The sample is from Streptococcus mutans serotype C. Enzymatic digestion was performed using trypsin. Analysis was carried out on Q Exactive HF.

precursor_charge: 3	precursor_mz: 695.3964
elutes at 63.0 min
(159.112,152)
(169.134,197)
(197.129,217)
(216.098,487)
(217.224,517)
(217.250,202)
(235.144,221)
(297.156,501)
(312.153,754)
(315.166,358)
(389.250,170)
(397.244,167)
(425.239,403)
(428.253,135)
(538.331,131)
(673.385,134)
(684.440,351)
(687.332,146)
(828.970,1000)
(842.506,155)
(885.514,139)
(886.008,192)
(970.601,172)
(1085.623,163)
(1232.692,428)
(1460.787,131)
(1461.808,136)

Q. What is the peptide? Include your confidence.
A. VSQLPVDIFDKGTPVVNKK
Conf.: 99%
Could also be: none found

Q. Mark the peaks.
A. 159.112 = a2, 169.134 = internal-PV-CO, 197.129 = internal-PV, 216.098 = internal-SQ, 297.156 = b3-H2O, 312.153 = internal-PVD, 315.166 = b3, 389.250 = y3, 397.244 = internal-TPVV, 425.239 = internal-LPVD, 428.253 = b4, 538.331 = internal-PVVNK, 673.385 = y12 2+, 684.440 = y6, 687.332 = internal-PVDIFD, 828.970 = y15 2+, 842.506 = y8, 885.514 = y16 2+, 886.008 = y16 2+ isotope, 970.601 = y9, 1085.623 = y10, 1232.692 = y11, 1460.787 = y13

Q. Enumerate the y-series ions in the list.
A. y3, y6, y8, y9, y10, y11, y12, y13, y15 and y16.

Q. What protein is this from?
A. ABC transporter substrate-binding protein (IGS65_001420, A0AAX1K2Z9), residues 292 to 310.